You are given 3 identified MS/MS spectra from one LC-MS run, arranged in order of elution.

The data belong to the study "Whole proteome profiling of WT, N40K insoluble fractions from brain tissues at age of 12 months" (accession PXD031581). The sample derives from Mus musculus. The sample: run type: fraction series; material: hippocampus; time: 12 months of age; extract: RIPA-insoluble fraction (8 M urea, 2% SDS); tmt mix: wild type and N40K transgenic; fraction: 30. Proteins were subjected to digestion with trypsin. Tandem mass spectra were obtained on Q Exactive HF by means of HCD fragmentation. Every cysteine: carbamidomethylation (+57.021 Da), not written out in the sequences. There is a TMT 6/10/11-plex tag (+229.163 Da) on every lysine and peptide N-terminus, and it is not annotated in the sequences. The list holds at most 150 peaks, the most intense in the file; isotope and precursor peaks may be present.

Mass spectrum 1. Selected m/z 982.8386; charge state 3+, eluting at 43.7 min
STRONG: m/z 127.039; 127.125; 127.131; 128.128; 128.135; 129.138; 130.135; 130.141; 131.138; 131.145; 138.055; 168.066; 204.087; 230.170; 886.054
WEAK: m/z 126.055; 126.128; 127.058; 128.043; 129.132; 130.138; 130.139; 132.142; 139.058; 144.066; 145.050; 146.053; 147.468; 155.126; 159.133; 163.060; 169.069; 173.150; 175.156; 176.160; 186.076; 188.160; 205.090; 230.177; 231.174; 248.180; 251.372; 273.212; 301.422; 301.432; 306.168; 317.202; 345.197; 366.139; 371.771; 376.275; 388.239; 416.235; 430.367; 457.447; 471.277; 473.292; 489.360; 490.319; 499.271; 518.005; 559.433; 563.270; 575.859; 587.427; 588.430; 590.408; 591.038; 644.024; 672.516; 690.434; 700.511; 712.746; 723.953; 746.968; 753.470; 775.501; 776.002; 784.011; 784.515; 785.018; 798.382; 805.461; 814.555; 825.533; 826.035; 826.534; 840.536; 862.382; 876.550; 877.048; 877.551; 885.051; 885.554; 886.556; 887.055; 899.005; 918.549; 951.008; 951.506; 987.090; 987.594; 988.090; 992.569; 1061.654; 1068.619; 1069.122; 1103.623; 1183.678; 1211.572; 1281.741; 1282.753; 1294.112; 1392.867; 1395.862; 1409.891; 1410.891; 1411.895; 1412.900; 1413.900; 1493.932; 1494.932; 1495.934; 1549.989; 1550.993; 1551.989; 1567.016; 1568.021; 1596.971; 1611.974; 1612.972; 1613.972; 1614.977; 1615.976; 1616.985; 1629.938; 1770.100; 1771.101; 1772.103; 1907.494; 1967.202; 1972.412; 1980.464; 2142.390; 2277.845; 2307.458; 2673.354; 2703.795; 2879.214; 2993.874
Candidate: KLN[Glycan:HexNAc2Hex6]YTLK selected as M+1 - 90%
Intensity explained: 71%
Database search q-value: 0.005
Taxon: Mus musculus
Stretches of unproven order: none
Fragment matches:
* 126.128 = reporter
* 127.125 = reporter
* 127.131 = reporter
* 128.128 = reporter
* 128.135 = reporter
* 129.132 = reporter
* 129.138 = reporter
* 130.135 = reporter
* 130.138 = reporter
* 130.139 = reporter
* 130.141 = reporter
* 131.138 = reporter
* 131.145 = reporter
* 132.142 = reporter M+1
* 138.055 = oxonium HexNAc fragment
* 139.058 = oxonium HexNAc fragment M+1
* 144.066 = oxonium HexNAc fragment
* 168.066 = oxonium HexNAc-2H2O
* 169.069 = oxonium HexNAc-2H2O M+1
* 186.076 = oxonium HexNAc-H2O
* 204.087 = oxonium HexNAc
* 205.090 = oxonium HexNAc M+1
* 230.170 = intact tag
* 231.174 = intact tag M+1
* 366.139 = oxonium HexHexNAc
* 376.275 = y1
* 489.360 = y2
* 559.433 = a1
* 587.427 = b1
* 588.430 = b1 M+1
* 590.408 = y3
* 672.516 = a2
* 700.511 = b2
* 753.470 = y4
* 784.011 = Y0²⁺
* 784.515 = Y0²⁺ M+1
* 785.018 = Y0²⁺ M+2
* 814.555 = b3
* 885.554 = Y1²⁺
* 886.054 = Y1²⁺ M+1
* 886.556 = Y1²⁺ M+2
* 887.055 = Y1²⁺ M+3
* 987.090 = Y2²⁺
* 987.594 = Y2²⁺ M+1
* 988.090 = Y2²⁺ M+2
* 1567.016 = Y0
* 1568.021 = Y0 M+1
* 1770.100 = Y1
* 1771.101 = Y1 M+1
* 1772.103 = Y1 M+2

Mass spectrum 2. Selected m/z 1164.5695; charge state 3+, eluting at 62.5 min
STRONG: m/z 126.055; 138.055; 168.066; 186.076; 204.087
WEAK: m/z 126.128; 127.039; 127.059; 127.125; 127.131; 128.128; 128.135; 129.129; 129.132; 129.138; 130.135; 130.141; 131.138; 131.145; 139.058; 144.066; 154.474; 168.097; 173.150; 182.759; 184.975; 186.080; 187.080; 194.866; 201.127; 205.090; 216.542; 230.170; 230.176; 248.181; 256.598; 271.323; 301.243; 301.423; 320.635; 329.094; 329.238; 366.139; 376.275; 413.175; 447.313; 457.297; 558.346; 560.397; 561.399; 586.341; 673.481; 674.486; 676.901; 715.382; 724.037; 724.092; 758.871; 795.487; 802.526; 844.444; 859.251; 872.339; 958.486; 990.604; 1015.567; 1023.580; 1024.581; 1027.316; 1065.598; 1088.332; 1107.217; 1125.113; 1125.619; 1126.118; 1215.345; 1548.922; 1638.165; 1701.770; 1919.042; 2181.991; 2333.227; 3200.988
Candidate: VQEEQNVTSELIAK with an N-glycan of about 1445 Da, composition not settled, taking the precursor as the M+1 isotope peak - 90%
Fragment matches:
* 126.128 = reporter
* 127.125 = reporter
* 127.131 = reporter
* 128.128 = reporter
* 128.135 = reporter
* 129.129 = reporter
* 129.132 = reporter
* 129.138 = reporter
* 130.135 = reporter
* 130.141 = reporter
* 131.138 = reporter
* 131.145 = reporter
* 138.055 = oxonium HexNAc fragment
* 139.058 = oxonium HexNAc fragment M+1
* 144.066 = oxonium HexNAc fragment
* 168.066 = oxonium HexNAc-2H2O
* 186.076 = oxonium HexNAc-H2O
* 187.080 = oxonium HexNAc-H2O M+1
* 204.087 = oxonium HexNAc
* 205.090 = oxonium HexNAc M+1
* 230.170 = intact tag
* 301.243 = a1
* 329.238 = b1
* 366.139 = oxonium HexHexNAc
* 376.275 = y1
* 447.313 = y2
* 457.297 = b2
* 558.346 = a3
* 560.397 = y3
* 561.399 = y3 M+1
* 586.341 = b3
* 673.481 = y4
* 674.486 = y4 M+1
* 715.382 = b4
* 802.526 = y5
* 990.604 = y7
* 1023.580 = Y0²⁺
* 1125.113 = Y1²⁺
* 1125.619 = Y1²⁺ M+1
* 1126.118 = Y1²⁺ M+2

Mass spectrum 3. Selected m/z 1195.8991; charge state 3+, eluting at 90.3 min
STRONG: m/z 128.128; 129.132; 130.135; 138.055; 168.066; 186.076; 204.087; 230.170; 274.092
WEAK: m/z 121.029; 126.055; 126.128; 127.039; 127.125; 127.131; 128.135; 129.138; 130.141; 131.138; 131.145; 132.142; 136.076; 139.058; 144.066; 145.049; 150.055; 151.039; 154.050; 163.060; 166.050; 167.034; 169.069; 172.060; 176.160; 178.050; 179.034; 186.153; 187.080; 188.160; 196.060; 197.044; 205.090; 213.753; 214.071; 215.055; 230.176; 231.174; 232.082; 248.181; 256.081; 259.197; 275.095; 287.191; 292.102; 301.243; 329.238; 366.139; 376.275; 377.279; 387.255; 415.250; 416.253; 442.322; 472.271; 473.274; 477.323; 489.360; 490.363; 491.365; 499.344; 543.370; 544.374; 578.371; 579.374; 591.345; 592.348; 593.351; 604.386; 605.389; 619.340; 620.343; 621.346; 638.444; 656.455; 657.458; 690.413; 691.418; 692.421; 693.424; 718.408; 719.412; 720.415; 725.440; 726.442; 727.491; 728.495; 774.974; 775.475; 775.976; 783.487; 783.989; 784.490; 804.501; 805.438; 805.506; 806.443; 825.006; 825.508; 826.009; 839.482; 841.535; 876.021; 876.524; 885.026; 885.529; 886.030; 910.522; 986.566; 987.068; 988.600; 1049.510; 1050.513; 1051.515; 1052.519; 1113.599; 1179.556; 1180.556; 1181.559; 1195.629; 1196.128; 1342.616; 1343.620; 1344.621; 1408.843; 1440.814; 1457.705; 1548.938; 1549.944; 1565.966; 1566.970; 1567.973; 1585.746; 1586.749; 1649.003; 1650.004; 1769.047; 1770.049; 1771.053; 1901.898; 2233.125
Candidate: VLTLANFTTK plus an N-glycan near 2020 Da; its composition is open - 90%
Fragment matches:
* 126.128 = reporter
* 127.125 = reporter
* 127.131 = reporter
* 128.128 = reporter
* 128.135 = reporter
* 129.132 = reporter
* 129.138 = reporter
* 130.135 = reporter
* 130.141 = reporter
* 131.138 = reporter
* 131.145 = reporter
* 132.142 = reporter M+1
* 138.055 = oxonium HexNAc fragment
* 139.058 = oxonium HexNAc fragment M+1
* 144.066 = oxonium HexNAc fragment
* 168.066 = oxonium HexNAc-2H2O
* 169.069 = oxonium HexNAc-2H2O M+1
* 186.076 = oxonium HexNAc-H2O
* 187.080 = oxonium HexNAc-H2O M+1
* 204.087 = oxonium HexNAc
* 205.090 = oxonium HexNAc M+1
* 230.170 = intact tag
* 231.174 = intact tag M+1
* 301.243 = a1
* 329.238 = b1
* 366.139 = oxonium HexHexNAc
* 376.275 = y1
* 377.279 = y1 M+1
* 442.322 = b2
* 477.323 = y2
* 543.370 = b3
* 544.374 = b3 M+1
* 578.371 = y3
* 579.374 = y3 M+1
* 638.444 = b4-H2O
* 656.455 = b4
* 657.458 = b4 M+1
* 725.440 = y4
* 726.442 = y4 M+1
* 727.491 = b5
* 728.495 = b5 M+1
* 783.487 = Y0²⁺
* 783.989 = Y0²⁺ M+1
* 784.490 = Y0²⁺ M+2
* 839.482 = y5
* 841.535 = b6
* 885.026 = Y1²⁺
* 885.529 = Y1²⁺ M+1
* 886.030 = Y1²⁺ M+2
* 910.522 = y6
* 986.566 = Y2²⁺
* 987.068 = Y2²⁺ M+1
* 988.600 = b7
* 1565.966 = Y0
* 1566.970 = Y0 M+1
* 1567.973 = Y0 M+2
* 1769.047 = Y1
* 1770.049 = Y1 M+1
* 1771.053 = Y1 M+2